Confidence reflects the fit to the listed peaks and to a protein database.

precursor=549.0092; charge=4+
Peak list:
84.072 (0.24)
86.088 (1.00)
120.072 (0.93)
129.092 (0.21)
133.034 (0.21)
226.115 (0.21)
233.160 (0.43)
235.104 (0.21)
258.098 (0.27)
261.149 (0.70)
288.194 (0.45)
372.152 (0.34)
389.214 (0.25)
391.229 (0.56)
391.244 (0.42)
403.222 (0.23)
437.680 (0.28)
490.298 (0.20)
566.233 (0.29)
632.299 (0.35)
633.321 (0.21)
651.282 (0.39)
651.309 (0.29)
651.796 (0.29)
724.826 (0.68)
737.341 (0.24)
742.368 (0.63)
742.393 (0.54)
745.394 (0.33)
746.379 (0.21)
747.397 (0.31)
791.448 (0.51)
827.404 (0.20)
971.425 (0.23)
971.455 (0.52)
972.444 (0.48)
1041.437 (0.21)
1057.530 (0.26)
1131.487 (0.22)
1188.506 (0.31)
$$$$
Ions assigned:
y8 971.425
y9 2+ 566.233
y11 2+ 651.282
y12 2+ 724.826
b3 389.214
b5 632.299
b6 745.394
Top candidate: FIQENIFGIC[+57.0215]PHMTEDNK [very likely, 90%]
Modifications: carbamidomethylation on C10
Calculated mass: 2192.0031 Da
Share of listed intensity explained: 17%
Backbone bonds with an ion: 6 of 17
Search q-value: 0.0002
Taxon: Homo sapiens
Precursor neutral mass: 2192.008 Da

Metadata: Biological source: Homo sapiens. Fibroblast protein digest analysed without prefractionation on a 2 m monolithic silica C18 capillary column, TripleTOF 5600; searched with ProteinPilot, X!Tandem and Comet against UniProt/Swiss-Prot human, 1% FDR by target-decoy. Enzyme used for proteolysis: trypsin. Instrument = TripleTOF 5600.